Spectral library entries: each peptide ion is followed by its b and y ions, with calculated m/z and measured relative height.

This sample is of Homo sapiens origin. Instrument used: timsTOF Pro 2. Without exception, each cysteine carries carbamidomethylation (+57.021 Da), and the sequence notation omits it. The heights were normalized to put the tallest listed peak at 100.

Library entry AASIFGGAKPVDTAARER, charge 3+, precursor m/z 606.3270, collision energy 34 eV
  {230.114, 12} <b3>
  {304.162, 12} <y2>
  {343.198, 13} <b4>
  {352.196, 22} <y6²⁺>
  {490.266, 25} <b5>
  {507.770, 32} <y9²⁺>
  {571.817, 25} <y10²⁺>
  {602.337, 23} <y5>
  {607.336, 22} <y11²⁺>
  {608.322, 33} <b13²⁺>
  {635.847, 21} <y12²⁺>
  {664.357, 24} <y13²⁺>
  {703.385, 19} <y6>
  {737.892, 100} <y14²⁺>
  {794.434, 22} <y15²⁺>
  {818.411, 13} <y7>
  {837.950, 33} <y16²⁺>
  {1014.533, 18} <y9>
  {1114.589, 11} <b12>

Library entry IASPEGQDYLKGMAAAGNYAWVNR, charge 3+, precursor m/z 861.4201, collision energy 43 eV
  {272.160, 99} <b3>
  {289.162, 41} <y2>
  {369.213, 59} <b4>
  {388.230, 48} <y3>
  {461.730, 82} <y7²⁺>
  {525.759, 43} <y9²⁺>
  {555.277, 61} <b6>
  {574.310, 100} <y4>
  {596.797, 91} <y11²⁺>
  {645.347, 91} <y5>
  {662.317, 56} <y12²⁺>
  {683.336, 12} <b7>
  {695.837, 49} <b13²⁺>
  {754.875, 58} <y14²⁺>
  {798.363, 70} <b8>
  {808.410, 39} <y6>
  {892.949, 48} <y16²⁺>
  {922.453, 31} <y7>
  {950.462, 49} <y17²⁺>
  {961.426, 42} <b9>
  {979.474, 57} <y8>
  {1043.002, 33} <y19²⁺>
  {1050.512, 30} <y9>
  {1074.510, 30} <b10>
  {1107.523, 31} <y20²⁺>
  {1121.549, 42} <y10>
  {1147.549, 68} <b22²⁺>
  {1156.050, 97} <y21²⁺>
  {1192.586, 37} <y11>
  {1199.566, 43} <y22²⁺>
  {1202.605, 39} <b11>
  {1235.084, 61} <y23²⁺>
  {1259.627, 14} <b12>
  {1323.626, 45} <y12>
  {1380.648, 19} <y13>
  {1508.743, 13} <y14>

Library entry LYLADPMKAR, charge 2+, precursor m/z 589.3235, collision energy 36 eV
  {246.156, 7} <y2>
  {277.155, 24} <b2>
  {374.251, 16} <y3>
  {390.239, 12} <b3>
  {461.276, 23} <b4>
  {505.292, 11} <y4>
  {602.344, 100} <y5>
  {717.371, 54} <y6>
  {788.408, 51} <y7>
  {804.396, 9} <b7>
  {901.492, 47} <y8>
  {932.491, 9} <b8>
  {1003.528, 1} <b9>
  {1064.556, 8} <y9>

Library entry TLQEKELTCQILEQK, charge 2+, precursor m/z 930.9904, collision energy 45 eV
  {275.171, 100} <y2>
  {517.298, 58} <y4>
  {729.378, 62} <b6>
  {918.471, 12} <y7>
  {1019.519, 66} <y8>
  {1103.540, 50} <b9>
  {1231.599, 46} <b10>
  {1344.683, 19} <b11>
  {1457.767, 32} <b12>

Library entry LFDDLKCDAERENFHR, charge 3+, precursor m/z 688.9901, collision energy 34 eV
  {312.178, 64} <y2>
  {376.187, 33} <b3>
  {429.720, 19} <y6²⁺>
  {491.214, 45} <b4>
  {529.760, 92} <y8²⁺>
  {573.289, 55} <y4>
  {667.289, 78} <y10²⁺>
  {682.319, 74} <b11²⁺>
  {702.332, 61} <y5>
  {731.336, 59} <y11²⁺>
  {787.878, 65} <y12²⁺>
  {845.392, 70} <y13²⁺>
  {858.433, 65} <y6>
  {892.423, 24} <b7>
  {902.905, 100} <y14²⁺>
  {976.439, 69} <y15²⁺>
  {1007.450, 50} <b8>
  {1207.530, 22} <b10>

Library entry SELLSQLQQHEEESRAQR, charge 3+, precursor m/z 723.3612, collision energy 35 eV
  {217.082, 39} <b2>
  {330.166, 100} <b3>
  {438.220, 64} <y7²⁺>
  {443.250, 32} <b4>
  {502.741, 45} <y8²⁺>
  {530.282, 6} <b5>
  {571.271, 60} <y9²⁺>
  {617.348, 25} <y5>
  {635.300, 6} <y10²⁺>
  {658.341, 33} <b6>
  {699.329, 52} <y11²⁺>
  {755.871, 80} <y12²⁺>
  {771.425, 5} <b7>
  {819.884, 47} <b14²⁺>
  {819.901, 43} <y13²⁺>
  {863.417, 75} <y14²⁺>
  {919.959, 62} <y15²⁺>
  {976.501, 40} <y16²⁺>

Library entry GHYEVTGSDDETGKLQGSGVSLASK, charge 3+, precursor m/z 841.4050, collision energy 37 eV
  {358.151, 57} <b3>
  {487.194, 41} <b4>
  {505.298, 43} <y5>
  {586.262, 30} <b5>
  {616.354, 100} <y13²⁺>
  {661.388, 41} <y7>
  {666.878, 70} <y14²⁺>
  {687.310, 66} <b6>
  {731.399, 90} <y15²⁺>
  {738.815, 59} <b14²⁺>
  {744.331, 45} <b7>
  {788.912, 44} <y16²⁺>
  {795.358, 86} <b15²⁺>
  {805.441, 28} <y9>
  {859.387, 60} <b16²⁺>
  {918.453, 14} <y19²⁺>
  {933.500, 30} <y10>
  {968.977, 70} <y20²⁺>
  {1009.458, 55} <b20²⁺>
  {1018.511, 34} <y21²⁺>
  {1046.584, 22} <y11>
  {1061.417, 27} <b10>
  {1083.032, 41} <y22²⁺>
  {1145.035, 15} <b23²⁺>
  {1164.564, 42} <y23²⁺>
  {1190.460, 32} <b11>
  {1291.507, 25} <b12>
  {1332.748, 33} <y14>
  {1476.624, 14} <b14>

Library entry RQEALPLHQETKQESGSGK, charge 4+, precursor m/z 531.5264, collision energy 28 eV
  {414.210, 40} <b3>
  {461.235, 80} <y9²⁺>
  {485.247, 100} <b4>
  {564.262, 58} <y6>
  {589.786, 51} <y11²⁺>
  {598.331, 32} <b5>
  {652.341, 39} <b11²⁺>
  {658.315, 33} <y12²⁺>
  {692.321, 37} <y7>
  {716.389, 40} <b12²⁺>
  {763.384, 44} <y14²⁺>
  {808.468, 28} <b7>
  {820.416, 5} <y8>

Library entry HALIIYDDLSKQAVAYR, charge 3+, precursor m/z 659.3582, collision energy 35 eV
  {322.187, 51} <b3>
  {338.182, 36} <y2>
  {409.219, 52} <y3>
  {418.243, 62} <y7²⁺>
  {435.271, 49} <b4>
  {461.759, 53} <y8²⁺>
  {508.288, 45} <y4>
  {518.301, 34} <y9²⁺>
  {548.355, 63} <b5>
  {571.298, 50} <b10²⁺>
  {575.814, 58} <y10²⁺>
  {579.325, 65} <y5>
  {633.328, 99} <y11²⁺>
  {699.375, 47} <b12²⁺>
  {707.383, 100} <y6>
  {711.419, 30} <b6>
  {714.859, 53} <y12²⁺>
  {771.402, 23} <y13²⁺>
  {826.446, 37} <b7>
  {827.944, 47} <y14²⁺>
  {835.478, 48} <y7>
  {884.486, 96} <y15²⁺>
  {920.004, 51} <y16²⁺>
  {922.510, 67} <y8>
  {941.473, 47} <b8>
  {1035.595, 19} <y9>
  {1054.557, 42} <b9>
  {1141.589, 11} <b10>
  {1150.621, 47} <y10>
  {1265.648, 26} <y11>
  {1428.712, 29} <y12>
  {1541.796, 20} <y13>
  {1654.880, 23} <y14>

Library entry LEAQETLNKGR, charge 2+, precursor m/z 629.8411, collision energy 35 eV
  {243.134, 96} <b2>
  {571.272, 69} <b5>
  {688.410, 100} <y6>
  {817.453, 11} <y7>
  {1016.548, 77} <y9>

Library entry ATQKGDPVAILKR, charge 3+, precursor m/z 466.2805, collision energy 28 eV
  {265.195, 42} <y4²⁺>
  {301.151, 48} <b3>
  {303.214, 42} <y2>
  {349.677, 74} <b7²⁺>
  {398.774, 10} <y7²⁺>
  {416.298, 52} <y3>
  {434.730, 46} <b9²⁺>
  {456.287, 45} <y8²⁺>
  {486.267, 15} <b5>
  {529.382, 52} <y4>
  {548.846, 41} <y10²⁺>
  {600.419, 100} <y5>
  {601.294, 64} <b6>
  {663.399, 47} <y12²⁺>
  {698.347, 41} <b7>
  {699.488, 22} <y6>
  {796.540, 96} <y7>
  {797.415, 23} <b8>
  {868.452, 27} <b9>
  {911.567, 28} <y8>
  {968.589, 19} <y9>
  {1096.684, 23} <y10>